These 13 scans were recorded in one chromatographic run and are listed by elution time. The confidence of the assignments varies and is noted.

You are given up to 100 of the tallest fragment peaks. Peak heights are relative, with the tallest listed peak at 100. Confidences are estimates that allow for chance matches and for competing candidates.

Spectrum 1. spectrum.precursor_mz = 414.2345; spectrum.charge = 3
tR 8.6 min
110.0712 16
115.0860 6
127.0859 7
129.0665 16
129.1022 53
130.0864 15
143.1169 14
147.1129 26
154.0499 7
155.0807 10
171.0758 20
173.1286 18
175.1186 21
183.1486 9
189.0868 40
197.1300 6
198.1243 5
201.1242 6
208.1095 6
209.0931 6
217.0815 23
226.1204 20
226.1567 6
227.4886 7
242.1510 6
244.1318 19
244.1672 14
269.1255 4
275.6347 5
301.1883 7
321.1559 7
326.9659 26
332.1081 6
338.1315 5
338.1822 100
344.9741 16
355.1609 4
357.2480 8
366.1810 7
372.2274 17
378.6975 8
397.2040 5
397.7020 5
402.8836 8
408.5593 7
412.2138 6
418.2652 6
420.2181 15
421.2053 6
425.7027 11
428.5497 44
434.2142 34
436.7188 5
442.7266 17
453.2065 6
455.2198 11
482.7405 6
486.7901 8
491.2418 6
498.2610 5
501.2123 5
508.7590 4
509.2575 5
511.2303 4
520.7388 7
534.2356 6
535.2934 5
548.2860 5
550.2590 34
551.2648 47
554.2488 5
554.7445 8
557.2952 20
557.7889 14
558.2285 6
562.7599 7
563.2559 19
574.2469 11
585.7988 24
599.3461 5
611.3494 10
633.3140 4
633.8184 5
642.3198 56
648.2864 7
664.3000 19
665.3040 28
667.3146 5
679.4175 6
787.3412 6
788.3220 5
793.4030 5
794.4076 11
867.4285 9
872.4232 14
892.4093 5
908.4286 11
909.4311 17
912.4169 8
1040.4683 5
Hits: {"(+26)-QNHRPPQPLK": 0.80, "something unlisted": 0.20}
Ion assignments: immonium H (110.0712), a1 (127.0859), y1-H2O (129.1022), y1-NH3 (130.0864), y1 (147.1129), b1 (155.0807), b2 (269.1255), y3 (357.2480), b6++ (378.6975), precursor-NH3+++ (408.5593), y7++ (418.2652), b7-NH3++ (434.2142), b7++ (442.7266), b8-NH3++ (482.7405), y8++ (486.7901), y9-NH3++ (535.2934), b5-NH3 (642.3198), y6 (679.4175), b7-NH3 (867.4285)

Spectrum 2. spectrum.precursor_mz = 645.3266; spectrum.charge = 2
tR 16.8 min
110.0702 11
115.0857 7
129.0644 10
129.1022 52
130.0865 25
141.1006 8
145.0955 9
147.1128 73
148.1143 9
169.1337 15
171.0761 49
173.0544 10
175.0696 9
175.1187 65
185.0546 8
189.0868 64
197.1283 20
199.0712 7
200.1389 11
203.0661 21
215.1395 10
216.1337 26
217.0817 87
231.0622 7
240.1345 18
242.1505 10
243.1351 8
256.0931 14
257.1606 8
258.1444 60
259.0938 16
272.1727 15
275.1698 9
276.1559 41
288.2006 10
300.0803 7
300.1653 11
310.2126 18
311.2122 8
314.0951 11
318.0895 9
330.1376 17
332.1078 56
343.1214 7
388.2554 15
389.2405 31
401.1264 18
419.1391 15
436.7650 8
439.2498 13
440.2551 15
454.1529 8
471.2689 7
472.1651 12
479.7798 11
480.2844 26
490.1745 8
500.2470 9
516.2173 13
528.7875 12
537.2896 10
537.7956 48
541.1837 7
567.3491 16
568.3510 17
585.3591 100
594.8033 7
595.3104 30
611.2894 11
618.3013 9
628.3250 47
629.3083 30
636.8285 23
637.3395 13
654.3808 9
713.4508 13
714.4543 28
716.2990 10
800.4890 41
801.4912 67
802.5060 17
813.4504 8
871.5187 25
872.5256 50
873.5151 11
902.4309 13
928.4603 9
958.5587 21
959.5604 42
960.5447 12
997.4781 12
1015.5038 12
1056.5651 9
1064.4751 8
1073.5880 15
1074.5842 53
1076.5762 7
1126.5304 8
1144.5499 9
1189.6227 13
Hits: {"TDDSASKPVLEK": 0.90}
Monoisotopic mass: 1288.6511 Da; Precursor error: -9.6 ppm; Species: Bos taurus
Ion assignments: y1-H2O (129.1022), y1-NH3 (130.0865), y1 (147.1128), y1 isotope (148.1143), int PV-CO (169.1337), int DS-CO (175.0696), int DS-H2O (185.0546), a2 (189.0868), int PV (197.1283), b2-H2O (199.0712), int DS (203.0661), int LE-CO (215.1395), int SK (216.1337), b2 (217.0817), int DD (231.0622), int LE (243.1351), y2-H2O (258.1444), y2 (276.1559), int DDS-H2O (300.0803), int PVL (310.2126), b3-H2O (314.0951), int DDS (318.0895), b3 (332.1078), y3 (389.2405), b4-H2O (401.1264), b4 (419.1391), y9-NH3++ (471.2689), b5-H2O (472.1651), y9++ (479.7798), b5 (490.1745), y10-NH3++ (528.7875), y10++ (537.2896), y5-H2O (567.3491), y5 (585.3591), y11++ (594.8033), precursor-NH3++ (636.8285), y6 (713.4508), y7 (800.4890), y8 (871.5187), y9 (958.5587), b10-NH3 (997.4781), y10-NH3 (1056.5651), y10 (1073.5880), b11-NH3 (1126.5304)

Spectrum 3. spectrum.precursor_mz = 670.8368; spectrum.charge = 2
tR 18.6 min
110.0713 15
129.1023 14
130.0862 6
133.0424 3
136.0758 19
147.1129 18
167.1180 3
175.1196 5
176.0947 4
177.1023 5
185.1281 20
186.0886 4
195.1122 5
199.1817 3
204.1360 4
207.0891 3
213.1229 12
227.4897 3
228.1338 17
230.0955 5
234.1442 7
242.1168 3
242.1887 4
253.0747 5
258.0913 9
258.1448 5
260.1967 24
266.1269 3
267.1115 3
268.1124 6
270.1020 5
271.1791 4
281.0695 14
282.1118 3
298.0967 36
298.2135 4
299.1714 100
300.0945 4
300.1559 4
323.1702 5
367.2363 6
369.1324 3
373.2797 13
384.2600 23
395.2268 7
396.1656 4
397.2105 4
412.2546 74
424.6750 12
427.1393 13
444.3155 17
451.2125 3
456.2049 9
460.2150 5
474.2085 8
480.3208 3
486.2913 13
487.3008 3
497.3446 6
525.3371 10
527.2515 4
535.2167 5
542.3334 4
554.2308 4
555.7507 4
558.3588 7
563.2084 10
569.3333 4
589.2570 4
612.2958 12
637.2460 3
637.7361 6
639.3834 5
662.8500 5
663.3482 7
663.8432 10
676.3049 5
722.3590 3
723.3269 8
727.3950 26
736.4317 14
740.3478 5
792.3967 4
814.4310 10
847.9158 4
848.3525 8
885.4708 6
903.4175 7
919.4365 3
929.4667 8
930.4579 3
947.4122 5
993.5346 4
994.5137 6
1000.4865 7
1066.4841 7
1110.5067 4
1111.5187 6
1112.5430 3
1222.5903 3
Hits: {"(+26)-VSQDASPGSPLEK": 0.85, "something unlisted": 0.15}
Monoisotopic mass: 1339.6620 Da; Precursor error: -2.2 ppm; Species: Bos taurus
Ion assignments: y1-H2O (129.1023), y1-NH3 (130.0862), y1 (147.1129), a2 (185.1281), b2-H2O (195.1122), b2 (213.1229), y2-H2O (258.1448), b3-H2O (323.1702), b4 (456.2049), y4 (486.2913), b5 (527.2515), y7 (727.3950), y8 (814.4310), y9 (885.4708), y10 (1000.4865), y11-NH3 (1111.5187)

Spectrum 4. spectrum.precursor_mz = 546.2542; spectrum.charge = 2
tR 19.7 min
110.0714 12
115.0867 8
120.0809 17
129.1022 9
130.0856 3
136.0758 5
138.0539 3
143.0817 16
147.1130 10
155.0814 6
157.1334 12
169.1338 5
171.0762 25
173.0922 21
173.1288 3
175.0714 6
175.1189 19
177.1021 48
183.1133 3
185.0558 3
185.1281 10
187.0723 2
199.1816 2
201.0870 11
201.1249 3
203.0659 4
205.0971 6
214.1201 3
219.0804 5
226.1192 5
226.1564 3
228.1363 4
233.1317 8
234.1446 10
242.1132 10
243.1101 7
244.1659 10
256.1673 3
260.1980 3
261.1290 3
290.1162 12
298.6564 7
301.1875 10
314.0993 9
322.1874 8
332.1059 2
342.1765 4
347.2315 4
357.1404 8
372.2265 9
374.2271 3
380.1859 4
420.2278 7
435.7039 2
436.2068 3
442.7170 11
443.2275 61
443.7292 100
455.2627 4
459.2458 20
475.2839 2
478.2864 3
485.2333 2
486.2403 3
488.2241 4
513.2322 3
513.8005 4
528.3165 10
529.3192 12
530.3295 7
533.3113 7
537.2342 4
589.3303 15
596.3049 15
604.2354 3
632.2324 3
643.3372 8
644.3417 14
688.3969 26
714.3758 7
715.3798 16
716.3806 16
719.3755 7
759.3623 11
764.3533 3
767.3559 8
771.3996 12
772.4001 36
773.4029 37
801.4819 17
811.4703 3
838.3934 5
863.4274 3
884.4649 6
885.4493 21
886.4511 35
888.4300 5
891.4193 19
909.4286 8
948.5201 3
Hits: {"AEGDGELC(cam)IK": 0.85, "something unlisted": 0.15}
Monoisotopic mass: 1090.4965 Da; Precursor error: -2.4 ppm
Ion assignments: y1-H2O (129.1022), y1-NH3 (130.0856), y1 (147.1130), a2 (173.0922), b2 (201.0870), y2 (260.1980), y3 (420.2278), y4 (533.3113), y5-H2O (644.3417), y6 (719.3755), y8 (891.4193)

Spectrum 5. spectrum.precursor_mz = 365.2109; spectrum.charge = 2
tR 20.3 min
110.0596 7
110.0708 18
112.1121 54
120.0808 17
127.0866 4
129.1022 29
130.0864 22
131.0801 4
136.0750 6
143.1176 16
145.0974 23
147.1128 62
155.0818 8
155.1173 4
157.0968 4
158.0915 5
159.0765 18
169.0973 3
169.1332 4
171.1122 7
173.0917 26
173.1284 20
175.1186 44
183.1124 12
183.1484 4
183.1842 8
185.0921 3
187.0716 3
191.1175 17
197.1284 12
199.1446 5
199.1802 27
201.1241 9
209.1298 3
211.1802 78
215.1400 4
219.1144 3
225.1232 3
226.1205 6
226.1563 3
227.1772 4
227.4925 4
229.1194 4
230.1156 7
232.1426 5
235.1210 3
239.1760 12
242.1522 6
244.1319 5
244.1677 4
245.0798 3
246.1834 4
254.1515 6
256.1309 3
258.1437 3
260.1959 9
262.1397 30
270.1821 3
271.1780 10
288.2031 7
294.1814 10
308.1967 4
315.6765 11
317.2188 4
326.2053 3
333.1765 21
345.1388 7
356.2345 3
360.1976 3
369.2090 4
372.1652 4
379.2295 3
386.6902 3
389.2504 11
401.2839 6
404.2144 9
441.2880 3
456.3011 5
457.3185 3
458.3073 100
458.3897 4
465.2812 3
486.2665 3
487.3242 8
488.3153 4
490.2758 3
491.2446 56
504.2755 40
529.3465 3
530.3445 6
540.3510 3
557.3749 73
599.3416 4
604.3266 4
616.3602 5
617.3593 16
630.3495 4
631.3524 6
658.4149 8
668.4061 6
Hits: {"(+26)-VLSAADK": 0.75, "something unlisted": 0.25}
Ion assignments: y1-H2O (129.1022), y1-NH3 (130.0864), y1 (147.1128), a2 (211.1802), int SAA (230.1156), b2 (239.1760), y2-H2O (244.1319), y2 (262.1397), b3-H2O (308.1967), b3 (326.2053), y3 (333.1765), int SAAD (345.1388), b4-H2O (379.2295), y4 (404.2144), y5 (491.2446), y6 (604.3266)

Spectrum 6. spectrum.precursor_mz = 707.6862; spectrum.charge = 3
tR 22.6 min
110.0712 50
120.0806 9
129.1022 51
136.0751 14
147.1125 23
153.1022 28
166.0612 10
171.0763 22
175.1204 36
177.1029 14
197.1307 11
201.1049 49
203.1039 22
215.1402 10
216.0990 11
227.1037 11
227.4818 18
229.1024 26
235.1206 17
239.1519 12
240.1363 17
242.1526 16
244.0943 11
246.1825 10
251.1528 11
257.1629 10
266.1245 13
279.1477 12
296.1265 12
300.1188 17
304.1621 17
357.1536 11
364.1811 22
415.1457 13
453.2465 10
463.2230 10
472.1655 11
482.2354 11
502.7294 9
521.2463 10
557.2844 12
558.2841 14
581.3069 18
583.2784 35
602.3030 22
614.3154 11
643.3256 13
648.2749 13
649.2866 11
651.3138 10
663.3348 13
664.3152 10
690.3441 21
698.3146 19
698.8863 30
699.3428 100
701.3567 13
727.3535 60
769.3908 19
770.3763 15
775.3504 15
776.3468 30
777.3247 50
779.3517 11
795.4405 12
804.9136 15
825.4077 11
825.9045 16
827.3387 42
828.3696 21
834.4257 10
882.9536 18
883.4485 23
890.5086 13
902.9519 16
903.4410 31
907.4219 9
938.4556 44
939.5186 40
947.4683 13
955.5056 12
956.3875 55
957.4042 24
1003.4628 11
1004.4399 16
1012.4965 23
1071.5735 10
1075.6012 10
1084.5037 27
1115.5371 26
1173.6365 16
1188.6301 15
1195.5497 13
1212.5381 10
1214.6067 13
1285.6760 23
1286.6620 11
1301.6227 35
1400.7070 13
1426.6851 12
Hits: {"TTIHQLTLQKEEDTSGYR at M+1": 0.90}
Monoisotopic mass: 2119.0546 Da; Species: Bos taurus
Ion assignments: immonium H (110.0712), immonium Y (136.0751), y1 (175.1204), b2 (203.1039), b4 (453.2465), y4 (482.2354), b5 (581.3069), y5 (583.2784), y15+++ (602.3030), y6 (698.3146), precursor-H2O+++ (701.3567), b13++ (769.3908), y13++ (770.3763), b7 (795.4405), y14-H2O++ (825.4077), y14-NH3++ (825.9045), y7 (827.3387), y14++ (834.4257), b16-H2O++ (882.9536), b16-NH3++ (883.4485), b8-H2O (890.5086), y15++ (902.9519), y8 (956.3875), y9 (1084.5037), y10 (1212.5381), y12 (1426.6851)

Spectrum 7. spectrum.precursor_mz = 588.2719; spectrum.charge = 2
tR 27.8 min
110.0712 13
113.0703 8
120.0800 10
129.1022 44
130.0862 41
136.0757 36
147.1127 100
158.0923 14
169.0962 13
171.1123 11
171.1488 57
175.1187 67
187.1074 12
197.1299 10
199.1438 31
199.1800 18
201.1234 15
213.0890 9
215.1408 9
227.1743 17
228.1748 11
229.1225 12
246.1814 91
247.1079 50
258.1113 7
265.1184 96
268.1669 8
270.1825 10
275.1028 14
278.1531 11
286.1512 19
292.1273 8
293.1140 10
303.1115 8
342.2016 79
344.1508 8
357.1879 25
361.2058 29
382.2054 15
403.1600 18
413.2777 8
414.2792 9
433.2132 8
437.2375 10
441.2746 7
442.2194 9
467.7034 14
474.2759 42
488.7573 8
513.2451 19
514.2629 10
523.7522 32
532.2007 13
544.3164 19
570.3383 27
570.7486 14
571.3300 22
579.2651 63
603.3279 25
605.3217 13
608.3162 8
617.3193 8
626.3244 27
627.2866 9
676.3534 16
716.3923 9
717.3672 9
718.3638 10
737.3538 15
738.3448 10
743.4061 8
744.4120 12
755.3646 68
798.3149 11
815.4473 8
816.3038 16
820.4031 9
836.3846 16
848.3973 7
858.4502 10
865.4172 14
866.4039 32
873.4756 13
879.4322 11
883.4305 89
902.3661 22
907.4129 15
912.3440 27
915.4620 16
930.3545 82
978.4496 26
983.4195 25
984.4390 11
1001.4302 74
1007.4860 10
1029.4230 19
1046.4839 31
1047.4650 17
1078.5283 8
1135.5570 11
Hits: none found

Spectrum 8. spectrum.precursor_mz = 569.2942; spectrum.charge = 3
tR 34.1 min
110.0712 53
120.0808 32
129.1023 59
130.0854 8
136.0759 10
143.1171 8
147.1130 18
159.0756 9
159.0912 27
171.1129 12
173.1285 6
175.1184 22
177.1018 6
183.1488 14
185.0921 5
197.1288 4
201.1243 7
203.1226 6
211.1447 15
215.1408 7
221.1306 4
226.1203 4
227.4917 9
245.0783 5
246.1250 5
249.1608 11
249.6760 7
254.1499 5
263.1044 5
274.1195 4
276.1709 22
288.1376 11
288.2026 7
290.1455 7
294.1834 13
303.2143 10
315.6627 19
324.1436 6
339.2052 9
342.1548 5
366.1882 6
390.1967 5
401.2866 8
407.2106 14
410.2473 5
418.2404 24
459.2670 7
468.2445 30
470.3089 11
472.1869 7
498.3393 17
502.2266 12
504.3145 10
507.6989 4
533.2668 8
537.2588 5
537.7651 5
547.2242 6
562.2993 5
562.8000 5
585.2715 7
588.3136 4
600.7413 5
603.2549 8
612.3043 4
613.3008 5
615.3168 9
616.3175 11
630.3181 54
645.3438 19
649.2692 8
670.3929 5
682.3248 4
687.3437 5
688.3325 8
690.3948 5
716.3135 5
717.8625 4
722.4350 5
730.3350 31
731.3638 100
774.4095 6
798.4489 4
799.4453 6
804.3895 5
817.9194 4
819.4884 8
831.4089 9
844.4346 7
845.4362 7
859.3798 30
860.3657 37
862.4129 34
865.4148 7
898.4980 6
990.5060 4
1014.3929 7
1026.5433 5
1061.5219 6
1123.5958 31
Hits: {"ASLSSHPGAGPVWNLGR": 0.98}
Monoisotopic mass: 1704.8696 Da; Precursor error: -5.2 ppm; Species: Bos taurus
Ion assignments: immonium H (110.0712), b2 (159.0756), immonium W (159.0912), y1 (175.1184), b3-H2O (254.1499), y4 (459.2670), y11++ (562.2993), y11++ isotope (562.8000), y5 (645.3438), y14++ (717.8625), y15++ (774.4095), y16++ (817.9194), b10 (865.4148), y10 (1026.5433), y11 (1123.5958)

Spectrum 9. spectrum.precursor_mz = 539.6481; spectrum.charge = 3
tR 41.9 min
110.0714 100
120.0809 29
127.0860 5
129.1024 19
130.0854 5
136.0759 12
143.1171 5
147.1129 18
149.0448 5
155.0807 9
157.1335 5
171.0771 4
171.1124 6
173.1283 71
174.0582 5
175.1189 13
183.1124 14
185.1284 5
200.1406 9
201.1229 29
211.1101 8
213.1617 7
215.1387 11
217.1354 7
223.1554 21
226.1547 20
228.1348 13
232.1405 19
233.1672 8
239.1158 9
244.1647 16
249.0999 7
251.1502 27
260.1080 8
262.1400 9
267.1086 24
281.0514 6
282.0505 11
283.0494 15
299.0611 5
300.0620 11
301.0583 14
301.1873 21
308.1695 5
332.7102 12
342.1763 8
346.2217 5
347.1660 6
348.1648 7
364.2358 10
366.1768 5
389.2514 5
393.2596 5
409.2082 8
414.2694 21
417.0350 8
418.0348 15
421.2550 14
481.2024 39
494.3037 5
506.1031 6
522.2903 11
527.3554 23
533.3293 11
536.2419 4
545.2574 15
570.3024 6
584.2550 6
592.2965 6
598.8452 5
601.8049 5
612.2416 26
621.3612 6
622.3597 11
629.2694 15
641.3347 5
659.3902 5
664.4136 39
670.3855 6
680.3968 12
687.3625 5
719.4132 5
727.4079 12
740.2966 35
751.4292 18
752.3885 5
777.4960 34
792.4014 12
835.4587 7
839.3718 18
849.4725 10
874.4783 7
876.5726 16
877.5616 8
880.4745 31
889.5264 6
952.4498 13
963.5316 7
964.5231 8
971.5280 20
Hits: {"HLGIPKPFGPLIN(deam)GR": 0.95}
Monoisotopic mass: 1615.9198 Da; Precursor error: +1.6 ppm; Species: Bos taurus
Ion assignments: immonium H (110.0714), immonium F (120.0809), y1 (175.1189), a2 (223.1554), y2 (232.1405), b2 (251.1502), b3 (308.1695), y3 (347.1660), a4 (393.2596), b4 (421.2550), y11++ (598.8452), y6 (670.3855), y7 (727.4079), y8 (874.4783), y9 (971.5280)

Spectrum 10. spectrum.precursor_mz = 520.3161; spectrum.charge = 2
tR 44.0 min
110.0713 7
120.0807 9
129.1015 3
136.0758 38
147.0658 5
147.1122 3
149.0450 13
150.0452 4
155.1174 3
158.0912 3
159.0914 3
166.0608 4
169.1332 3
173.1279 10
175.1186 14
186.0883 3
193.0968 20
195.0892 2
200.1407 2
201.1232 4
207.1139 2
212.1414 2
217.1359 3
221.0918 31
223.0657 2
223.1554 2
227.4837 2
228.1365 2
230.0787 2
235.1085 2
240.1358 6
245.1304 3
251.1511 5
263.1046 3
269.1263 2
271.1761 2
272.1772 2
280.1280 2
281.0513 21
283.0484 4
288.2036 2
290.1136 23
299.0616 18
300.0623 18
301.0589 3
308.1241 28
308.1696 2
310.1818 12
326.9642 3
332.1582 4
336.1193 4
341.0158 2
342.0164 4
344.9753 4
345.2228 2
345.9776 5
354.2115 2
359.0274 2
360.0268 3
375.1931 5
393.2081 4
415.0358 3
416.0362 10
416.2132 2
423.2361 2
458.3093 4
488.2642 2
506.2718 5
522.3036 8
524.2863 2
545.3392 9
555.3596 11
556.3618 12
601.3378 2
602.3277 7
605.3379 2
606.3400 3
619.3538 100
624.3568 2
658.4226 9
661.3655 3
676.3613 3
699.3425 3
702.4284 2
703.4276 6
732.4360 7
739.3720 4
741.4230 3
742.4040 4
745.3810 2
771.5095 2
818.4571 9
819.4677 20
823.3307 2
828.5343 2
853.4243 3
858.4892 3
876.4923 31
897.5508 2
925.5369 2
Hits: {"AAS(-h2o)GLLSIGLR": 0.40, "something unlisted": 0.60}
Ion assignments: y1-NH3 (158.0912), y1 (175.1186), b4 (269.1263), y2-NH3 (271.1761), y2 (288.2036), y3 (345.2228), y4 (458.3093), y5 (545.3392), y6 (658.4226), y7 (771.5095), y8 (828.5343), y9 (897.5508)

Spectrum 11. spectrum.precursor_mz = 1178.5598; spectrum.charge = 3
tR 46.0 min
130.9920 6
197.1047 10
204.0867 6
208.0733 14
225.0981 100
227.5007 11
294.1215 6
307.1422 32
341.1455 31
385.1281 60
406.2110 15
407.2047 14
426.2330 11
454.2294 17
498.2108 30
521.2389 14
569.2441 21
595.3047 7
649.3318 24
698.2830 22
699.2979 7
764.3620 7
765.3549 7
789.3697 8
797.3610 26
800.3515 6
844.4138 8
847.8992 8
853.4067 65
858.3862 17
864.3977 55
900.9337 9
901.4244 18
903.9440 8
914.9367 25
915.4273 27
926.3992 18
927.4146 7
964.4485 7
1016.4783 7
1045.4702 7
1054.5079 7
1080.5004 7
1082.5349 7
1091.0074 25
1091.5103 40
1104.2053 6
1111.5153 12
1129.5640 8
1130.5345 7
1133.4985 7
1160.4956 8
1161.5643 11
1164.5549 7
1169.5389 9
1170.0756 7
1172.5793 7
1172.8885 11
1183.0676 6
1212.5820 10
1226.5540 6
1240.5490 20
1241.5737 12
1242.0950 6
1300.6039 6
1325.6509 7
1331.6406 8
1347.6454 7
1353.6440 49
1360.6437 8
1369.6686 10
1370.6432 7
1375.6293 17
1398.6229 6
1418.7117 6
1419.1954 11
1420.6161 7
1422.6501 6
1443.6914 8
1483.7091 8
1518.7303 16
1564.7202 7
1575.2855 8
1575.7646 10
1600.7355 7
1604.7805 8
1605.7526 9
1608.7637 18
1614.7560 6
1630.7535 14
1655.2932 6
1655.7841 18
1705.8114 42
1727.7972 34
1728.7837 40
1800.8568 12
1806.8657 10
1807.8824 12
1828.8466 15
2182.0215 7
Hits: no peptide assigned

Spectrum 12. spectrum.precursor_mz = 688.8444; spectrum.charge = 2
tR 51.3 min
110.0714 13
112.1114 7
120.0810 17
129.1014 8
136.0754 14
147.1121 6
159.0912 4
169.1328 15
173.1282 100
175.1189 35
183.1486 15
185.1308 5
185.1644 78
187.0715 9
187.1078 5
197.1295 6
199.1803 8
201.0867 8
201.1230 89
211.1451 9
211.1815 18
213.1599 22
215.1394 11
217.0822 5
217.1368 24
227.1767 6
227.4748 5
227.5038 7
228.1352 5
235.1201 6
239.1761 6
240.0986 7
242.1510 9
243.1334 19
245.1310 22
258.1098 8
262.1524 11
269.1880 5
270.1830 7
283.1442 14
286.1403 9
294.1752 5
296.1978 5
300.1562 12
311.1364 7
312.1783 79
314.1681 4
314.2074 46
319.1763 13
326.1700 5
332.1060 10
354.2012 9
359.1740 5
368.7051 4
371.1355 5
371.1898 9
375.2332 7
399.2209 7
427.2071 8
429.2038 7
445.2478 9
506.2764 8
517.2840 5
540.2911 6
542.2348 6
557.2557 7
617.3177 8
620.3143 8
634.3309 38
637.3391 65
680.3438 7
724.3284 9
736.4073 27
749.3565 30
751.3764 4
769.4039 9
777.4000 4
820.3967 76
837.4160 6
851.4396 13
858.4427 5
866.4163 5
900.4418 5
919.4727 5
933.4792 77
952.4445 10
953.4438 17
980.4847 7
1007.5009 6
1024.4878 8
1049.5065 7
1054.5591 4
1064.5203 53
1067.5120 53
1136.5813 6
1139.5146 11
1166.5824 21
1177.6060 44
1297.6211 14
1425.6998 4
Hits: no peptide assigned

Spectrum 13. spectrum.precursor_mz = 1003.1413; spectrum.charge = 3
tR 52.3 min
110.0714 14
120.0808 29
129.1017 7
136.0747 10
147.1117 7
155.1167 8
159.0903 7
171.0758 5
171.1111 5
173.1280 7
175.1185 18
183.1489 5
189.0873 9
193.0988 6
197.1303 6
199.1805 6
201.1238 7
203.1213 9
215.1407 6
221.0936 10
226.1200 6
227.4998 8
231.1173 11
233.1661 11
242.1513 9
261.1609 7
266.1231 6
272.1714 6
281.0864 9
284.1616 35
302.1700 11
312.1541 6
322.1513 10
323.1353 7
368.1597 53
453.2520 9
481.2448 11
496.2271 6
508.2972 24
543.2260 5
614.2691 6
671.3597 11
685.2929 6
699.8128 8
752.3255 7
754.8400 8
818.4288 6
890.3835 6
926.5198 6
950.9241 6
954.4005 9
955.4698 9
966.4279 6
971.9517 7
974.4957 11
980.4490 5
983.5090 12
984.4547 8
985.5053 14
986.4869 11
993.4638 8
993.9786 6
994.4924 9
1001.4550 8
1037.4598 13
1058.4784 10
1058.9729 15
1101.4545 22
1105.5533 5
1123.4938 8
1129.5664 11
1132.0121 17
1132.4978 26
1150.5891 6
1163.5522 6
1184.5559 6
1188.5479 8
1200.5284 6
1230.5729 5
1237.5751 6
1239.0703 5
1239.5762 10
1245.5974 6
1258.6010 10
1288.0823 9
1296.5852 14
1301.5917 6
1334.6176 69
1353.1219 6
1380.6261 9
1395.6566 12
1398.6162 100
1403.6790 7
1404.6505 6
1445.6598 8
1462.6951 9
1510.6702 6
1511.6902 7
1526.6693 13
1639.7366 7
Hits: {"STLIDTLFNTNFEDHESSHFYPHVR at M+1": 0.99}
Monoisotopic mass: 3005.3944 Da; Species: Bos taurus
Ion assignments: immonium H (110.0714), immonium F (120.0808), immonium Y (136.0747), b2-H2O (171.0758), y1 (175.1185), b2 (189.0873), b3-H2O (284.1616), b3 (302.1700), y4 (508.2972), y5 (671.3597), y6 (818.4288), y15++ (950.9241), y16++ (1001.4550), y17++ (1058.4784), y17++ isotope (1058.9729), y18-NH3++ (1123.4938), y9 (1129.5664), y18++ (1132.0121), y19++ (1188.5479), y20-NH3++ (1230.5729), y20++ (1239.0703), y20++ isotope (1239.5762), y10 (1258.6010), y21-NH3++ (1288.0823), y21++ (1296.5852), y22++ (1353.1219), y11 (1395.6566), y12 (1510.6702), y13 (1639.7366)

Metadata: Origin (species): Bos taurus. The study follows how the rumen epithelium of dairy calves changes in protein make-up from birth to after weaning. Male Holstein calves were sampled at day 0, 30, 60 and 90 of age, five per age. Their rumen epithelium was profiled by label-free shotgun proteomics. Conditions of this sample: strain: Holstein; material: rumen epithelium. The protease here was trypsin. Fragment spectra were generated by HCD and measured on Q Exactive HF.